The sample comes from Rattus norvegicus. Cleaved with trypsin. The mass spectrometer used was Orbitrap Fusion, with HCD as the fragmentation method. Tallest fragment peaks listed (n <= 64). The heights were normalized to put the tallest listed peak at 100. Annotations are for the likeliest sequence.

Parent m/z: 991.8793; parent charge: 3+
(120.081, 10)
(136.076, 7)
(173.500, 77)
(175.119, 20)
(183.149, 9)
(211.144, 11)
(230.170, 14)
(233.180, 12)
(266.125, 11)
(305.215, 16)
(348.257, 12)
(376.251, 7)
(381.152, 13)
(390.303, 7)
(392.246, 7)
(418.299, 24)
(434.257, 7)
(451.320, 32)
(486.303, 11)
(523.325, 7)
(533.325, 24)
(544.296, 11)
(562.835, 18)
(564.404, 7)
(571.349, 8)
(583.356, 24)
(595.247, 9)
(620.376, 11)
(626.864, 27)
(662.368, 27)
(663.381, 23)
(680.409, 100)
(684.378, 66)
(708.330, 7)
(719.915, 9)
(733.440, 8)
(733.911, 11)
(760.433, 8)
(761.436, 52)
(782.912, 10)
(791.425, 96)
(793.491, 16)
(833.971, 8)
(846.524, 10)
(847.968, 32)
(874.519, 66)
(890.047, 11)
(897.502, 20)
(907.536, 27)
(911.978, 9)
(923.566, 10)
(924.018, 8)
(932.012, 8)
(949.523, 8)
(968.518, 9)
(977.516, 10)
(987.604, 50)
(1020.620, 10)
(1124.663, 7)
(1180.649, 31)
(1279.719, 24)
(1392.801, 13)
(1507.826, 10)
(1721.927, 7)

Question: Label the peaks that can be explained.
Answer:
y1 +R	175.119
y4 +PLT	486.303
y5 +P	583.356
y6 +P	680.409
y7 +L	793.491
y8 +N	907.536
y9 +I	1020.620
y10 +C[Carbamidomethyl]	1180.649
y11 +V	1279.719
y12 +L	1392.801
y13 +D	1507.826
y15 +DV	1721.927
b1 +[TMTpro]-I	418.299
b2 +D	533.325
b3 +E	662.368
b4 +V	761.436
b5 +L	874.519
b6 +L	987.604
b7 +H	1124.663
b7++	562.835
b8++ +Q	626.864
b9++ +D	684.378
b10++ +V	733.911
b11++ +D	791.425
b12++ +L	847.968
b13++ +V	897.502
b14++ +C[Carbamidomethyl]	977.516
y6-NH3	663.381
b11-NH3++	782.912
b14-H2O++	968.518
a1	390.303
a4	733.440
a5	846.524
int(LP-CO)	183.149
int(LP)	211.144
int(HQ)	266.125
int(HQD)	381.152
cleaved tag	305.215

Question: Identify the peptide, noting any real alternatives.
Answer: {"[TMTpro]-IDEVLLHQDVDLVC[Carbamidomethyl]INLPPPLTR": "99%"}

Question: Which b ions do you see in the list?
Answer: b1, b2, b3, b4, b5, b6, b7, b8, b9, b10, b11, b12, b13 and b14.

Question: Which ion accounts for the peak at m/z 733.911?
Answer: The peak at m/z 733.911 is b10++: the first 10 residues (IDEVLLHQDV), charge 2+.

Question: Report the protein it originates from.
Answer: Gfo/Idh/MocA-like oxidoreductase domain containing 1 (Gfod1, A0ABK0L8X2), residues 55 to 77 (other genes whose proteins hold it: 1).

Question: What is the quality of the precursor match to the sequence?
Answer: The calculated m/z equals 991.8849; accordingly, the error equals -5.7 ppm.